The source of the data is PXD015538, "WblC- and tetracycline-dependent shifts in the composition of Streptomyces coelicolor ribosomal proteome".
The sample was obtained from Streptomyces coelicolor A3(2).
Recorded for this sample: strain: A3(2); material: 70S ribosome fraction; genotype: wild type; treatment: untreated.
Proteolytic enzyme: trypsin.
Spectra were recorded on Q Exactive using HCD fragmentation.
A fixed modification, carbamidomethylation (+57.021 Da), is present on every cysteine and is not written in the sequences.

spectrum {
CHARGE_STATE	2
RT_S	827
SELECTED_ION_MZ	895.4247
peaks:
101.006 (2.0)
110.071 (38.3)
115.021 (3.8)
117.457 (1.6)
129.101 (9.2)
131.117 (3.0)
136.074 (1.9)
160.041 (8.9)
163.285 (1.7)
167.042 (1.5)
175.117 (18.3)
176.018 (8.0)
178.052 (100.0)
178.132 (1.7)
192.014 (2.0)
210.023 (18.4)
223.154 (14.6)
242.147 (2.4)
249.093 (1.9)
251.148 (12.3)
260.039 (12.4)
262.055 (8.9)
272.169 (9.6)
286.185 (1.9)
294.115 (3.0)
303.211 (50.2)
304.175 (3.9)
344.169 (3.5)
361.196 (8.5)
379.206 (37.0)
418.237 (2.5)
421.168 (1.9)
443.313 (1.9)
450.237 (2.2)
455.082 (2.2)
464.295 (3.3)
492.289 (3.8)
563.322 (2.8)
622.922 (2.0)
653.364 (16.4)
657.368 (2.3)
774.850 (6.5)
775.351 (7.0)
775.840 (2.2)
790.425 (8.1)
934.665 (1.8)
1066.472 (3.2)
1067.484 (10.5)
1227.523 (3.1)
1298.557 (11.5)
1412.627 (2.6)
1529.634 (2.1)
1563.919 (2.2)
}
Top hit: LQHIACPACGTYN(+0.98)KR
ID confidence: high, 99%
Monoisotopic mass: 1788.8400 Da
Taxon: Streptomyces coelicolor
Precursor neutral mass: 1788.835 Da
Residues the ladder does not order: L1-Q2, P7-Y12
Interpreted peaks:
  110.071 imm H
  136.074 imm Y
  175.117 y1
  223.154 internal HI-CO
  242.147 b2
  251.148 internal HI
  286.185 y2-NH3
  303.211 y2
  361.196 b3-H2O
  379.206 b3
  418.237 y3
  464.295 a4
  492.289 b4
  563.322 b5
  774.850 y13^2
  775.351 y13^2 iso1
  1067.484 y9
  1227.523 y10
  1298.557 y11